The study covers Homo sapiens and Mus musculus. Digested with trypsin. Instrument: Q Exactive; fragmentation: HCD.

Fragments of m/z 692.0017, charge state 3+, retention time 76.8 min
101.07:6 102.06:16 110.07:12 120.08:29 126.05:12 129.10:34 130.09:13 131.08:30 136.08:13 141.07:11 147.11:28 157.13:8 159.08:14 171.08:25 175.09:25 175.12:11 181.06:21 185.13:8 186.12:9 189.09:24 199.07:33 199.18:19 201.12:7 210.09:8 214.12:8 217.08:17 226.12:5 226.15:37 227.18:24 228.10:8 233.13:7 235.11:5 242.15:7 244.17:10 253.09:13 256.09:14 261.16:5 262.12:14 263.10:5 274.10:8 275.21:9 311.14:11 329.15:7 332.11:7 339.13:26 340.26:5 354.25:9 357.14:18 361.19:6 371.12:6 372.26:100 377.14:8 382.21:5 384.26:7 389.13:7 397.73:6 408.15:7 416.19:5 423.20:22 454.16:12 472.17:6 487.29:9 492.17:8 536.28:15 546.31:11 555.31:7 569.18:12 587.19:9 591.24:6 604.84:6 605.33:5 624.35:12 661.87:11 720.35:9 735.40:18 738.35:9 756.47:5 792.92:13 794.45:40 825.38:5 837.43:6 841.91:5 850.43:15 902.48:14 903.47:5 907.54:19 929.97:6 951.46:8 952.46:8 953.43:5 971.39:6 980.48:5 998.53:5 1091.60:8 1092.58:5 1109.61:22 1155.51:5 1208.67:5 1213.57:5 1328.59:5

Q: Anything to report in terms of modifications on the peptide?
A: Yes, it bears oxidation on W10.

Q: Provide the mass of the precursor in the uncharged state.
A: The calculation (m/z − 1.00728) × 3 returns 2072.983 Da.

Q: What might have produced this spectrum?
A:
  ESGTDDFNVW[Oxidation]IGLHDPKK - fairly confident, 90%

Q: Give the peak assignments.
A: y1 = 147.11, y2 = 275.21, y3 = 372.26, y4 = 487.29, y5 = 624.35, y7 = 794.45, y7++ = 397.73, y8 = 907.54, y9 = 1109.61, y9++ = 555.31, y10 = 1208.67, y10++ = 604.84, y11++ = 661.87, y12++ = 735.40, y13++ = 792.92, y14++ = 850.43, b2 = 217.08, b3 = 274.10, y1-H2O = 129.10, y1-NH3 = 130.09, y3-H2O = 354.25, y9-H2O = 1091.60, y9-NH3 = 1092.58, y9-H2O++ = 546.31, y14-NH3++ = 841.91, b2-H2O = 199.07, b3-H2O = 256.09, b4-H2O = 357.14, b5-H2O = 472.17, b6-H2O = 587.19, a1 = 102.06, a2 = 189.09, int GT-CO = 131.08, int GT-H2O = 141.07, int GT = 159.08, int NV-CO = 186.12, int NV = 214.12, int PK = 226.15, int DF-CO = 235.11, int HD = 253.09, int FN = 262.12, int DF = 263.10, int TDD = 332.11, int FNV = 361.19, int GTDD = 389.13, int NVW[Oxidation] = 416.19, int GLHD = 423.20, int DDFN = 492.17, immonium H = 110.07, immonium F = 120.08

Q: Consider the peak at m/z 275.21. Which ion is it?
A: The ion observed at m/z 275.21 is y2. It represents the last 2 residues (KK), charge 1+.